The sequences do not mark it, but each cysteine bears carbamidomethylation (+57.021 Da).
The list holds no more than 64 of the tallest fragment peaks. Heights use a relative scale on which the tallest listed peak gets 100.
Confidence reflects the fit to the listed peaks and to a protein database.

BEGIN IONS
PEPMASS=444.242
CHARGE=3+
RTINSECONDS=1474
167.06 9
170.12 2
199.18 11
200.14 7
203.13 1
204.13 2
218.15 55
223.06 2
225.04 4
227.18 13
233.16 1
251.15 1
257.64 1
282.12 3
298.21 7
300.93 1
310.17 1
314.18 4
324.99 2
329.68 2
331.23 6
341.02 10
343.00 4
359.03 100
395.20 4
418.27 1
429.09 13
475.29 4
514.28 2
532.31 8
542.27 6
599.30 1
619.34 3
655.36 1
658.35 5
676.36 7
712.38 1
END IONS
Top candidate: GSHLFIGSGGK[hydroxyisobutyryl]GK
How sure: 0.90
Chemical formula: C59H95N17O18
Calculated mass: 1329.7041 Da
Explained intensity: 17%
Bond coverage: 9 of 12
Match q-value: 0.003
Residues the ladder does not order: G1-H3, G12-K13
Annotation:
y(5)	532.31
y(7)	676.36
b(5)	542.27
y(7)-18	658.35
b(4)	395.20
y(4)	475.29
y(6)	619.34
b(3)	282.12
y(7)-18^2	329.68
y(2)	204.13
a(5)	514.28
b(6)	655.36
y(3)	418.27
b(7)	712.38
y(6)^2	310.17

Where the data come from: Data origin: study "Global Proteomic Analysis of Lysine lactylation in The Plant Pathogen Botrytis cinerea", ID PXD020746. Conditions of this sample: organism: Botrytis cinerea; strain: B05.10; material: mycelium; genotype: wild type; medium: YEPD; extract: anti-lactyllysine enriched tryptic peptides. Proteins were subjected to digestion with trypsin. The instrument in this experiment was Q Exactive HF; ions were fragmented by HCD.